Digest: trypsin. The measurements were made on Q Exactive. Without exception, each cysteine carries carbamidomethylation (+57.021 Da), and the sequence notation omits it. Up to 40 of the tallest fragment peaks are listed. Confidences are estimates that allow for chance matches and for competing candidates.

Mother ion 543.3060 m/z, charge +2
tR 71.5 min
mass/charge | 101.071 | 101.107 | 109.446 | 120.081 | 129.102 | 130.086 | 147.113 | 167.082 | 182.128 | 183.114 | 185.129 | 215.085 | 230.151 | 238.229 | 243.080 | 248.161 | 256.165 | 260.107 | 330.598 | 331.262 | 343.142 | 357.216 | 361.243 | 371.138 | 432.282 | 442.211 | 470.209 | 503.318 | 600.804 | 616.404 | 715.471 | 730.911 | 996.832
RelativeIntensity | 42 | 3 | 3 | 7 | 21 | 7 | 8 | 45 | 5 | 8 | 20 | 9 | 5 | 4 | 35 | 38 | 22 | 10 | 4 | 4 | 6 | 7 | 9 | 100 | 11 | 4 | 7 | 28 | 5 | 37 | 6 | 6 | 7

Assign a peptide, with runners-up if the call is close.
  (pyro)-QMQVLAALTK - 99%

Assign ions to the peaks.
  101.071 immonium Q
  101.107 immonium K
  129.102 y1-H2O
  130.086 y1-NH3
  147.113 y1
  185.129 int(LA)
  215.085 a2
  230.151 y2-H2O
  243.080 b2
  248.161 y2
  256.165 int(LAA)
  260.107 int(MQ)
  343.142 a3
  357.216 int(AALT)
  361.243 y3
  371.138 b3
  432.282 y4
  442.211 a4
  470.209 b4
  503.318 y5
  616.404 y6
  715.471 y7

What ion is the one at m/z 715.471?
m/z 715.471 is labelled y7, which refers to the last 7 residues (VLAALTK), charge 1+.

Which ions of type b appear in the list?
b2, b3 and b4.

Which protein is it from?
methylaspartate ammonia-lyase (TPE_1176, S6A3L3, Treponema pedis), residues 284 to 293.

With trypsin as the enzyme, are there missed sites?
Missed sites: 0.